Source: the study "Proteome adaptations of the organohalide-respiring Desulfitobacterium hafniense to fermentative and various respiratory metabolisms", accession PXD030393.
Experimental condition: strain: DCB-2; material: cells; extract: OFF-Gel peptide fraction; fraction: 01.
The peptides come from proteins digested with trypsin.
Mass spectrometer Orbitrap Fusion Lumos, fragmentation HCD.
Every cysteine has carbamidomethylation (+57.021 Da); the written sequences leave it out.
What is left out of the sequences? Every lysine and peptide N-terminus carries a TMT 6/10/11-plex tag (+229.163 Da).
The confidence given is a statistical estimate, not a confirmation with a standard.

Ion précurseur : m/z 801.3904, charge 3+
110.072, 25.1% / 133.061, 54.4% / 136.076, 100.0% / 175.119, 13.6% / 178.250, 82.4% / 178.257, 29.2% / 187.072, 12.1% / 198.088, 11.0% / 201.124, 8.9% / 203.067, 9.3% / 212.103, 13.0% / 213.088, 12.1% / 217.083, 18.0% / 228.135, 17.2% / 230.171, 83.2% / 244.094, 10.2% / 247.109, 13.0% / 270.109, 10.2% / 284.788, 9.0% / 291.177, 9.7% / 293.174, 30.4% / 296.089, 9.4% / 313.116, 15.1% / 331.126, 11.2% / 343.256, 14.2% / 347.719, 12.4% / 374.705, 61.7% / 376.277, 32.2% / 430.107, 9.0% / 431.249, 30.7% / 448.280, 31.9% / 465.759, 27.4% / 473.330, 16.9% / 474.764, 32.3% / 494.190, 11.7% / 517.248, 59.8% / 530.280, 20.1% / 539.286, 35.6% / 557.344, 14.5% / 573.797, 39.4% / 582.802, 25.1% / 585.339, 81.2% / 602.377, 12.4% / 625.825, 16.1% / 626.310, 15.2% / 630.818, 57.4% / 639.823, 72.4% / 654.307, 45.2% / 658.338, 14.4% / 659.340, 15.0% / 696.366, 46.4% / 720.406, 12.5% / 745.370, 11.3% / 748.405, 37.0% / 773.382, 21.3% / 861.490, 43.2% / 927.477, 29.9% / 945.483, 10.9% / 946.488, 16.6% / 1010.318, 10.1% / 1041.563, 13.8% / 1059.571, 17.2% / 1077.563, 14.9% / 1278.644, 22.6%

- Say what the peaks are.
  * 133.061 = y1 +N
* 448.280 = b2 +AF
* 585.339 = b3 +H
* 293.174 = b3²⁺
* 748.405 = b4 +Y
* 374.705 = b4²⁺
* 861.490 = b5 +L
* 431.249 = b5²⁺
* 474.764 = b6²⁺ +S
* 1077.563 = b7 +E
* 539.286 = b7²⁺
* 582.802 = b8²⁺ +S
* 1278.644 = b9 +N
* 639.823 = b9²⁺
* 696.366 = b10²⁺ +I
* 187.072 = y2-NH3
* 465.759 = b6-H2O²⁺
* 530.280 = b7-H2O²⁺
* 573.797 = b8-H2O²⁺
* 630.818 = b9-H2O²⁺
* 557.344 = a3
* 720.406 = a4
* 201.124 = int. LS
* 203.067 = int. SD
* 217.083 = int. SE
* 228.135 = int. NI
* 244.094 = int. DQ
* 313.116 = int. ESN-H2O
* 331.126 = int. ESN
* 494.190 = int. QYSD
* 110.072 = Imm-H
* 136.076 = Imm-Y
* 230.171 = tag ion

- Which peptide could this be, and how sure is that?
  1) AFHYLSESNIVQYSDQSAN (confidence 0.99)